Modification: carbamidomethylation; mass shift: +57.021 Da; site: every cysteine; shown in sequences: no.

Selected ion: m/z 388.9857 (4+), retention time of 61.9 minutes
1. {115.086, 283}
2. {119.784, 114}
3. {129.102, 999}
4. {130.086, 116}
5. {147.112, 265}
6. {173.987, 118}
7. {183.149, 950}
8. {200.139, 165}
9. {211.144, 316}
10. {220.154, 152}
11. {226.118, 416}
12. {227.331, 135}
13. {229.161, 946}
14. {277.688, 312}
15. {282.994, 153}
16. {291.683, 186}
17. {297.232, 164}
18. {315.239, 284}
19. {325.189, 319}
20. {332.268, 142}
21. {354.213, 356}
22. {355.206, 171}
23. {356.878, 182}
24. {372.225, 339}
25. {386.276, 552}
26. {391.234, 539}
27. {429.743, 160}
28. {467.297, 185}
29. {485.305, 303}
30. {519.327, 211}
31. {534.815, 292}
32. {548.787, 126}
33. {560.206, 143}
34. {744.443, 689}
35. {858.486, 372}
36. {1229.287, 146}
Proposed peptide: AAKTIPINPQKPFK 99%
Chemical formula: C73H121N19O18; Theoretical neutral mass: 1551.9137 Da; Error: -0.0 ppm; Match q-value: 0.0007; Measured neutral mass: 1551.914 Da; Peptide ends: one end was not made by the enzyme; Order not fixed by the main ion series: A1-T4, P9-Q10, P12-F13
Peaks accounted for:
m/z 115.086: a2
m/z 129.102: y1-18
m/z 130.086: y1-17
m/z 147.112: y1
m/z 291.683: b6(2+)
m/z 325.189: int. PIN
m/z 354.213: b4-18
m/z 356.878: y9(3+)
m/z 372.225: b4
m/z 391.234: y3
m/z 429.743: y7(2+)
m/z 467.297: b5-18
m/z 485.305: b5
m/z 519.327: y4
m/z 534.815: y9(2+)
m/z 744.443: y6
m/z 858.486: y7

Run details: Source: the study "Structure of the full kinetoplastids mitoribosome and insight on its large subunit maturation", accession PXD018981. Organisms in this study: Leishmania tarentolae and Trypanosoma cruzi cruzi. The proteins were cleaved with trypsin. Acquisition instrument: Q Exactive.